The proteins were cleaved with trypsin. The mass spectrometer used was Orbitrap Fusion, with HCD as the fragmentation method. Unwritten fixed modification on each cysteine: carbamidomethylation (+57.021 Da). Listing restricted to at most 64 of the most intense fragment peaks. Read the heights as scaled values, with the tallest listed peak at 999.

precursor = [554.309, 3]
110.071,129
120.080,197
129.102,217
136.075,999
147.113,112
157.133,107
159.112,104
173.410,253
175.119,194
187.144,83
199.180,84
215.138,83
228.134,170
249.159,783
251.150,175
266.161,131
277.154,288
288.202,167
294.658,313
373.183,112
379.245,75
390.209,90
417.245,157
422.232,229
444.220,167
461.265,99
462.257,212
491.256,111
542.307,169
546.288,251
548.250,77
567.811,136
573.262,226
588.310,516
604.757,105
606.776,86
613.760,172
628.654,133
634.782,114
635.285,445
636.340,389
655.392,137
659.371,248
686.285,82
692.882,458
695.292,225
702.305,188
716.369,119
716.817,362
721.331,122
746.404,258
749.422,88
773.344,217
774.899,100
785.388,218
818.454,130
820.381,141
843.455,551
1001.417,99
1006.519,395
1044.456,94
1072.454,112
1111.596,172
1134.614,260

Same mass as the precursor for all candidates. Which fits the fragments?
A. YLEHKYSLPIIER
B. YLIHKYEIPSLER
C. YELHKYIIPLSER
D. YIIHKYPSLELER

Answer: D (YIIHKYPSLELER).

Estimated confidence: high
Assignments:
  110.071 imm. H
  136.075 imm. Y
  175.119 y1
  249.159 a2
  251.150 int(IH)
  266.161 int(HK)
  277.154 b2
  379.245 int(IHK)
  417.245 y3
  422.232 y7++
  462.257 y11+++
  542.307 int(IHKY)
  546.288 y4
  567.811 y9++
  636.340 y10++
  655.392 b5
  659.371 y5
  692.882 y11++
  746.404 y6
  749.422 y12++
  818.454 b6
  843.455 y7
  1006.519 y8
  1134.614 y9